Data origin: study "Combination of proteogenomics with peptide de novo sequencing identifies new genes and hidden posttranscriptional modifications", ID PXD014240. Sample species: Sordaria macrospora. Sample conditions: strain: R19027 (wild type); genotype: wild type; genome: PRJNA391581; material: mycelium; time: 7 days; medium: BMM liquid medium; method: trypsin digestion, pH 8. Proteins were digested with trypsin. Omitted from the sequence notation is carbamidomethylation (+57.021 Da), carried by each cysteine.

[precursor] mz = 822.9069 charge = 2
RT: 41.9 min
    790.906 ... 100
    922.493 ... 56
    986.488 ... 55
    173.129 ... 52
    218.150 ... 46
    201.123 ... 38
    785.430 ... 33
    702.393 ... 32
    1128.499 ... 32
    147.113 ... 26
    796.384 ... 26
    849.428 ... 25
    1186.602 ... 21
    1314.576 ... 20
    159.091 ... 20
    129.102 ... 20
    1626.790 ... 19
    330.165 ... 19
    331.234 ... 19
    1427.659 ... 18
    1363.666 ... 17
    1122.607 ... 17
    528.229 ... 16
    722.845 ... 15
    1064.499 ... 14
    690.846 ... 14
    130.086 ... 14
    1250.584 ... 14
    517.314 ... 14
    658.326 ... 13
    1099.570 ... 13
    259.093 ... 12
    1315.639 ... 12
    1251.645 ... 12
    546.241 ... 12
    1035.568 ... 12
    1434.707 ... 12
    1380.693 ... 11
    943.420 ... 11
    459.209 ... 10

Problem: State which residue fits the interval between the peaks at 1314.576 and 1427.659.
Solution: Subtraction gives 113.083, which matches the residue mass of leucine or isoleucine (L/I) (113.084).

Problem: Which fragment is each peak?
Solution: 147.113 [y1 +K]; 218.150 [y2 +A]; 331.234 [y3 +L]; 517.314 [y4 +W]; 702.393 [y6 +GQ]; 849.428 [y7 +M(+15.99)]; 986.488 [y8 +H]; 1099.570 [y9 +I]; 1186.602 [y10 +S]; 1315.639 [y11 +E]; 658.326 [y11(2+)]; 722.845 [y12(2+) +E]; 201.123 [b2 +SL]; 330.165 [b3 +E]; 459.209 [b4 +E]; 546.241 [b5 +S]; 796.384 [b7 +IH]; 943.420 [b8 +M(+15.99)]; 1128.499 [b10 +GQ]; 1314.576 [b11 +W]; 1427.659 [b12 +L]; 129.102 [y1-H2O]; 130.086 [y1-NH3]; 785.430 [y7-CH4SO]; 922.493 [y8-CH4SO]; 1035.568 [y9-CH4SO]; 1122.607 [y10-CH4SO]; 1251.645 [y11-CH4SO]; 1380.693 [y12-CH4SO]; 690.846 [y12-CH4SO(2+)]; 528.229 [b5-H2O]; 1064.499 [b10-CH4SO]; 1250.584 [b11-CH4SO]; 1363.666 [b12-CH4SO]; 1434.707 [b13-CH4SO]; 173.129 [a2]; 790.906 [p-CH4SO(2+)]; 259.093 [int EE]; 159.091 [immonium W]

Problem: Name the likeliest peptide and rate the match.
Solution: SLEESIHM(+15.99)GQWLAK (confident)

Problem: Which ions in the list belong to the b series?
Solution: b2, b3, b4, b5, b7, b8, b10, b11 and b12.

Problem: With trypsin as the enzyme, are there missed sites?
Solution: The peptide contains none.

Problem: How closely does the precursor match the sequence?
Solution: Theory gives m/z 822.9061; the error is then +0.9 ppm.

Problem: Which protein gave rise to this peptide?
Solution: adenosine kinase (SMACR_08849, A0A8S8ZX77), residues 423 to 436.